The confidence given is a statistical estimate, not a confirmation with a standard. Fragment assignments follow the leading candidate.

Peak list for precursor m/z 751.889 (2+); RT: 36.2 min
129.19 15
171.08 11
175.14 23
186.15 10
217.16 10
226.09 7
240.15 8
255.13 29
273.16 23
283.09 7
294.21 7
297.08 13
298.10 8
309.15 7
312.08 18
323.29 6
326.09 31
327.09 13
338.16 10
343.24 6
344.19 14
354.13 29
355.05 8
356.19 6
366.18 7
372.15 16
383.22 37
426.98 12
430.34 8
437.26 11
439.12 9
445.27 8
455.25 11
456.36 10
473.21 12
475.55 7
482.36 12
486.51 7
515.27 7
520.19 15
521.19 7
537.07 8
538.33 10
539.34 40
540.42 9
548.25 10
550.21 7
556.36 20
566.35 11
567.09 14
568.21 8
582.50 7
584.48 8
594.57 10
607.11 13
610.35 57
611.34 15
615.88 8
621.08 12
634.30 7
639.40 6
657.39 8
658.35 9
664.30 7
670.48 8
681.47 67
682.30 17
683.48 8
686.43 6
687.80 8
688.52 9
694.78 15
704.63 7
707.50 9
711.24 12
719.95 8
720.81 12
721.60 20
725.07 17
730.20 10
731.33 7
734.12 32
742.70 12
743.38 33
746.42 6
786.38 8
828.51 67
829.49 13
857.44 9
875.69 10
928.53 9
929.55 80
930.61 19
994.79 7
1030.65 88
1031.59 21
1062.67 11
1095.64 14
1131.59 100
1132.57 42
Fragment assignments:
b2: 129.19
y1: 175.14
b3: 186.15
b4-H2O: 255.13
b4: 273.16
y2-H2O: 294.21
y2: 312.08
a5: 344.19
b5-H2O: 354.13
b5-H2O 13C: 355.05
y3-NH3: 366.18
b5: 372.15
y3: 383.22
a6: 445.27
b6-H2O: 455.25
b6: 473.21
y4: 482.36
y5: 539.34
y5 13C: 540.42
b7-H2O: 556.36
y11^2: 566.35
y6: 610.35
y6 13C: 611.34
y12^2: 615.88
b8-H2O: 657.39
y7-NH3: 664.30
y7: 681.47
y7 13C: 682.30
y14^2: 687.80
precursor-H2O^2: 743.38
y8: 828.51
y8 13C: 829.49
y9: 929.55
y9 13C: 930.61
y10: 1030.65
y10 13C: 1031.59
y11: 1131.59
y11 13C: 1132.57
Sequences that fit:
1. AGGSVTTTFAAGVAHR [99%]
Modifications: none; Molecular formula: C64H103N21O21; Explained intensity: 61%; Bonds covered: 14 of 15; Source protein: Large ribosomal subunit protein uL15 (rplO, A9W4S1); Position in protein: 144-159; Stretches of unproven order: A1-G2

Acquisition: The sample originates from Methylorubrum extorquens PA1. Recorded for this sample: strain: PA1; material: bacterial cells. Digestion: trypsin. Spectra from Orbitrap Fusion, fragmentation method HCD. Fragment tolerance: 0.5 m/z.